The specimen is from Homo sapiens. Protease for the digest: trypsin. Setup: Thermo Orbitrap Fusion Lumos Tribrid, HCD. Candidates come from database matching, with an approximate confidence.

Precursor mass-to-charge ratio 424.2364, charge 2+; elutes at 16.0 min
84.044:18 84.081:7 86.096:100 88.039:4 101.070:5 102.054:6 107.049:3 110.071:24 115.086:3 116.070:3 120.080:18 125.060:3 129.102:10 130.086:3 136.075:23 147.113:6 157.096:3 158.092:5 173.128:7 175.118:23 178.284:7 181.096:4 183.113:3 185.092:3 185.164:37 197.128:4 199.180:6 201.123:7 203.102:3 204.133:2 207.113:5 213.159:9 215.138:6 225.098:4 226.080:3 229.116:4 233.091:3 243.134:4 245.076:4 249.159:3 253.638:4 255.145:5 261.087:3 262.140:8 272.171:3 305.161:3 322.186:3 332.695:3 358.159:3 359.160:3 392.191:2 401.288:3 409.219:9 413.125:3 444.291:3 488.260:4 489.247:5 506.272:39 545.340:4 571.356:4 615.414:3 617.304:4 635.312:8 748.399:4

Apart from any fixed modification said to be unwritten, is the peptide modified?
None.

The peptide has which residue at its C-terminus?
Arginine, i.e. R.

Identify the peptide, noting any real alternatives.
VLEPSFR
Match confidence: 99%

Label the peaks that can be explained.
mz,ion
84.04,E-H2O immonium
86.10,L/I immonium
102.05,E immonium
120.08,F immonium
157.10,internal-PS-CO
158.09,y1-NH3
175.12,y1
185.09,internal-PS
185.16,a2
213.16,b2
215.14,internal-LE-CO
243.13,internal-LE
253.64,y4^2
305.16,y2-NH3
322.19,y2
392.19,y3-NH3
409.22,y3
488.26,y4-H2O
489.25,y4-NH3
506.27,y4
617.30,y5-H2O
635.31,y5
748.40,y6

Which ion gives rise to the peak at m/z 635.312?
Assignment for m/z 635.312: y5, i.e. the last 5 residues (EPSFR), charge 1+.

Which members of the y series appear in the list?
y1, y2, y3, y4, y5 and y6.